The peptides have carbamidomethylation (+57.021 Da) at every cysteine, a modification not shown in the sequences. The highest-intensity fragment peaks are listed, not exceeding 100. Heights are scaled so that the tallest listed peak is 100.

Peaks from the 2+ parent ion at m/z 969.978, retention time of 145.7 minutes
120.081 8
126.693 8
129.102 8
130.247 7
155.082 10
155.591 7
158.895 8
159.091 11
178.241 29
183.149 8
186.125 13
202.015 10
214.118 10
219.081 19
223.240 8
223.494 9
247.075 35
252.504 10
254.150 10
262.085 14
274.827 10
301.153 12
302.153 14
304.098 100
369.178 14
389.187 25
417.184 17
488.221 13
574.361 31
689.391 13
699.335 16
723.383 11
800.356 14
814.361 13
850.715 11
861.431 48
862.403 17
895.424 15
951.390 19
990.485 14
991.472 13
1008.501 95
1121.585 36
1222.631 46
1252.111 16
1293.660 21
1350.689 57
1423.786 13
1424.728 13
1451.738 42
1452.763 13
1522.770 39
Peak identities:
574.361	y5
689.391	y6 +D
861.431	y8 +GD
1008.501	y9 +F
1121.585	y10 +I
1222.631	y11 +T
1293.660	y12 +A
1350.689	y13 +G
1451.738	y14 +T
1522.770	y15 +A
247.075	b2 +DM
304.098	b3 +G
417.184	b4 +I
488.221	b5 +A
129.102	y1-18
990.485	y9-18
991.472	y9-17
800.356	b9-18
219.081	a2
389.187	a4
301.153	ATGA internal
302.153	MGI internal
120.081	immonium F
Candidate sequences:
#1 DMGIATGATIFGDDSNLIK | high, 99%
PTMs: none | Molecular formula: C83H135N21O30S | Monoisotopic mass: 1937.9404 Da | Cleavages seen: 12 of 18 | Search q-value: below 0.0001 | Residues whose order the peaks leave open: D1-M2, G12-D13, S15-K19

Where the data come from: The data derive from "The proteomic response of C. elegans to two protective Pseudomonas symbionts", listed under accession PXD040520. Sample species: Caenorhabditis elegans. The sample: material: whole body; genotype: wild type; treatment: Escherichia coli OP50 (control); time: 12 h post L4 (young adult); medium: peptone-free medium plates. Digestion was done with trypsin. Run on Orbitrap Fusion Lumos, fragmented with HCD.